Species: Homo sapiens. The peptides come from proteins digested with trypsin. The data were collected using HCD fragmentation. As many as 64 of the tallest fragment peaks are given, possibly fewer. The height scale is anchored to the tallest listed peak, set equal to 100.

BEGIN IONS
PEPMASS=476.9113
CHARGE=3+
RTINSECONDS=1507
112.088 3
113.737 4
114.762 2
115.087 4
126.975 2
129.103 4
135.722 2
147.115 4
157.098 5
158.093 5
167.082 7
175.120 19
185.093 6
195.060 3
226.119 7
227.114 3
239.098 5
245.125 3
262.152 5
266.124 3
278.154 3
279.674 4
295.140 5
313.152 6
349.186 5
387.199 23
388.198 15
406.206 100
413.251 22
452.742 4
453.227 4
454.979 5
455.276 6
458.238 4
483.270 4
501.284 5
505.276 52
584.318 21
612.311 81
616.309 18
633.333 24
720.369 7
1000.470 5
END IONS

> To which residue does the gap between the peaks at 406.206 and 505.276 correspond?
Difference 99.070, in line with valine (V) (residue mass 99.068).

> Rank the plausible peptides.
[Acetyl]-STRPQPSQVGSSR, probability 99%

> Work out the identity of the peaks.
y1 = 175.120; y2 = 262.152; y3 = 349.186; y4 = 406.206; y5 = 505.276; y6 = 633.333; y7 = 720.369; b3 = 387.199; b5 = 612.311; y1-NH3 = 158.093; y2-NH3 = 245.125; y4-H2O = 388.198; y6-NH3 = 616.309; a5 = 584.318; VG-CO internal = 129.103; VG internal = 157.098; PS-H2O internal = 167.082; PS internal = 185.093; PQ internal = 226.119; QPS-H2O internal = 295.140; QPS internal = 313.152; TRPQ internal = 483.270; imm. R-NH3 = 112.088

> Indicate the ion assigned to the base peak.
The peak at m/z 406.206 comes from y4, that is, the last 4 residues (GSSR), charge 1+.

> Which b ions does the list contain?
b3 and b5.

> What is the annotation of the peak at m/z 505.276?
m/z 505.276 is assigned as y5, that is, the last 5 residues (VGSSR), charge 1+.

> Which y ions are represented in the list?
y1, y2, y3, y4, y5, y6 and y7.